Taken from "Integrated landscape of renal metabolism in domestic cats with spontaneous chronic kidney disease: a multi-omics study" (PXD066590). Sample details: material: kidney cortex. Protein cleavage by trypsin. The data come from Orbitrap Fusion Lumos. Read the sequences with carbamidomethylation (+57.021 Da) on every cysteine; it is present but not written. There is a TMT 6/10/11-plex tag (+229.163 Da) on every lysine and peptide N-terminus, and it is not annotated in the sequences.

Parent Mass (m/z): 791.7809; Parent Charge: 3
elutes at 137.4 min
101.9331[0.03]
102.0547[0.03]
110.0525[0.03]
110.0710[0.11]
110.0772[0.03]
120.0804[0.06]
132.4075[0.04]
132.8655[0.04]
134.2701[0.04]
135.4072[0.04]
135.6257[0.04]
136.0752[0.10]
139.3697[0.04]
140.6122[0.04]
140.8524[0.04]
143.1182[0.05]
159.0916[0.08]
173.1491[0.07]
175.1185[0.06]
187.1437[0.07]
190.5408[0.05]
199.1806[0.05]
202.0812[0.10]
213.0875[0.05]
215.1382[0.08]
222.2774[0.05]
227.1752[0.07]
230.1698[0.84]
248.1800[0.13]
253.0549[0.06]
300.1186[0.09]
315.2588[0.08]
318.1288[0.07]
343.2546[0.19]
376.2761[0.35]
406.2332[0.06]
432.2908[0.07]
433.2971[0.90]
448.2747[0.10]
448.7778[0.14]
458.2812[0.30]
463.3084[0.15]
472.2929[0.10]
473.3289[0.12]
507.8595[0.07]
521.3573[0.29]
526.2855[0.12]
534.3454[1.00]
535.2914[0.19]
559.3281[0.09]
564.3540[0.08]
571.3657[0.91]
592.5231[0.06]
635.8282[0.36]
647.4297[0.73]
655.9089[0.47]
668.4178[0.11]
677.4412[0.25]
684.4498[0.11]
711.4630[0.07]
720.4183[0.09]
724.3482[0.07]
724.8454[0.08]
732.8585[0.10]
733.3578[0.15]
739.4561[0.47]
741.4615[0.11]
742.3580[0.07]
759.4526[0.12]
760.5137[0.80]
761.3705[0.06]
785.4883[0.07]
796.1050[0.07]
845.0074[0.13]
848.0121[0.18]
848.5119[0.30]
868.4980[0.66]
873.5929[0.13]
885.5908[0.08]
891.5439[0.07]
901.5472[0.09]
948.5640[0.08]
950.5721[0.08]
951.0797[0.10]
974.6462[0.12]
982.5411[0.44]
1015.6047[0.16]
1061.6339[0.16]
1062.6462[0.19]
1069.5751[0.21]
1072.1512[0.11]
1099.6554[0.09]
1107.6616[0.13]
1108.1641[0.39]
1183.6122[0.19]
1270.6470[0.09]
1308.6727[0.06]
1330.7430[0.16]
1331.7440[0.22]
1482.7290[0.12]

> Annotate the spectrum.
mz,ion
376.2761,y1
433.2971,y2
534.3454,y3
647.4297,y4
760.5137,y5
873.5929,y6
974.6462,y7
343.2546,b1
458.2812,b2
571.3657,b3
668.4178,b4
739.4561,b5
868.4980,b6
982.5411,b7
1069.5751,b8
1183.6122,b9
1270.6470,b10
1482.7290,b12-H2O
315.2588,a1
711.4630,a5
187.1437,internal TI-CO
199.1806,internal II-CO
202.0812,internal NS
215.1382,internal TI
227.1752,internal II
300.1186,internal SET-H2O
318.1288,internal SET
102.0547,imm. E
230.1698,whole tag

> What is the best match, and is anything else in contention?
* IDLPAENSNSETIIITGK (99%)
Likely co-fragmented peptide: IEVIKPGDLGVDLTSK, 3+, precursor 791.15. Ions: y2 463.3084, y3 564.3540, y4 677.4412, b4 684.4498, y8 1061.6339, y11 1330.7430